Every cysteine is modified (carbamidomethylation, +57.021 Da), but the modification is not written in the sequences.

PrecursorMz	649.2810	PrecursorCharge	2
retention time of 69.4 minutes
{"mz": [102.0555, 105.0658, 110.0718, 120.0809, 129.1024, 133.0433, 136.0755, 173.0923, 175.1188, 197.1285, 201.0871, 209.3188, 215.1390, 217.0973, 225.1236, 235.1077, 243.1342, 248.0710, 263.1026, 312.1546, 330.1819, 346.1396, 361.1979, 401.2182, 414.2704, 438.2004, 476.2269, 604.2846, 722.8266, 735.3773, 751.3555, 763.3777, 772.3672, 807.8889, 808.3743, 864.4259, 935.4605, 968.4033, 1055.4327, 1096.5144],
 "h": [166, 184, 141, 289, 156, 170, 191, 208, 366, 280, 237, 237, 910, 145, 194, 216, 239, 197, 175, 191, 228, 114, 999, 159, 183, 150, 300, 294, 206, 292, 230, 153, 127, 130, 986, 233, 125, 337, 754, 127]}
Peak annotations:
175.1188: y1
361.1979: y2
476.2269: y3
604.2846: y4
751.3555: y5
808.3743: y6
968.4033: y7
1055.4327: y8
243.1342: b2
225.1236: b2-18
312.1546: b3-18
102.0555: a1
215.1390: a2
248.0710: int(SC)
120.0809: imm. F
133.0433: imm. C(cam)
Proposed peptide: ELSCGFQDWR
ID confidence: 90%
Could also be: none
Formula: C56H80N16O18S | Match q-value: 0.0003 | Observed mass: 1296.547 Da | Residues the ladder does not order: E1-L2

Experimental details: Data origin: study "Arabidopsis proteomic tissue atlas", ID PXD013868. Origin (species): Arabidopsis thaliana. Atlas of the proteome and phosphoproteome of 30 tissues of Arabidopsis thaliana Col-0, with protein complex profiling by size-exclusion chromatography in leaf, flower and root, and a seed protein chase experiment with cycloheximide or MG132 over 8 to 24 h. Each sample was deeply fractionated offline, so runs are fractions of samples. Conditions of this sample: strain: Columbia-0; genotype: wild type. The digesting enzyme was trypsin. Acquired on Q Exactive HF with HCD.